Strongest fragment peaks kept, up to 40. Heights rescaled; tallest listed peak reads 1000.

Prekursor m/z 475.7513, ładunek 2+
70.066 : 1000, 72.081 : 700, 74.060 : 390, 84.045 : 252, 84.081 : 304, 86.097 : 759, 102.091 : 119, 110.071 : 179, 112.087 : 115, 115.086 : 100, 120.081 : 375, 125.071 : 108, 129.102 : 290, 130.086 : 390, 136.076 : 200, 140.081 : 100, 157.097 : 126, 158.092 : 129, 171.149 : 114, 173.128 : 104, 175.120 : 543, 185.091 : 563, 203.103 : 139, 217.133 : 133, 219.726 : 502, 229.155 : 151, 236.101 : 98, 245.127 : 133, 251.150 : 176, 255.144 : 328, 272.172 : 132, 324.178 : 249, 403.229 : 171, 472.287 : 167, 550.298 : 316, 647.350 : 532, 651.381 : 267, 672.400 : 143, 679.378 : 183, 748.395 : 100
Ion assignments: 70.066 -> P immonium, 74.060 -> a1, 86.097 -> L/I immonium, 112.087 -> R-NH3 immonium, 120.081 -> F immonium, 158.092 -> y1-NH3, 175.120 -> y1, 185.091 -> b2-H2O, 203.103 -> b2, 217.133 -> internal-PF-CO, 245.127 -> internal-PF, 324.178 -> y5++, 403.229 -> y3, 550.298 -> y4, 647.350 -> y5, 748.395 -> y6
Top hit: TTTPFLDR
Confidence: high
Mods: none; Chemical formula: C42H67N11O14; Precursor error: +1.2 ppm; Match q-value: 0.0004; Measured neutral mass: 949.488 Da

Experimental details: Cleaved with trypsin. MS/MS on Q Exactive HF, fragmentation by HCD.